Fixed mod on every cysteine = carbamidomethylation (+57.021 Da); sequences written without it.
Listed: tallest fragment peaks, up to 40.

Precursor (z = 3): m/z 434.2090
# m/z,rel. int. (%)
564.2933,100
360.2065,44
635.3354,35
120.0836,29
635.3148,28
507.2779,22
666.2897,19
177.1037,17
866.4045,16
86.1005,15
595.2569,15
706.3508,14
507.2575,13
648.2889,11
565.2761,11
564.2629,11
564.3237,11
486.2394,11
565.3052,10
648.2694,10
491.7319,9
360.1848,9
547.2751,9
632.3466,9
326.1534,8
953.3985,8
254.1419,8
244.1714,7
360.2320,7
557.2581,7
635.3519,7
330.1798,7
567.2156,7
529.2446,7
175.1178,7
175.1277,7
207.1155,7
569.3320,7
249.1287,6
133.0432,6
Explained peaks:
175.1178	y1
507.2575	y4
254.1419	y4++
564.2933	y5
635.3354	y6
706.3508	y7
866.4045	y8
595.2569	b5
666.2897	b6
330.1798	b3-H2O
648.2889	b6-H2O
120.0836	imm F
133.0432	imm C(cam)
Call: VTFSCAAGFGQR
P(correct): 0.99
Calculated mass: 1299.6030 Da
Cleavages seen: 6 of 11
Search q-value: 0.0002
Neutral mass: 1299.605 Da

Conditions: The material is from Homo sapiens. Deep one-shot shotgun proteome profiling of an adult human dermal fibroblast cell line using a two-meter monolithic silica C18 capillary column without prefractionation. Triplicate measurements were merged to build a customised protein database for a project on iPS cells. Proteins were cut into peptides with trypsin. The instrument used was TripleTOF 5600.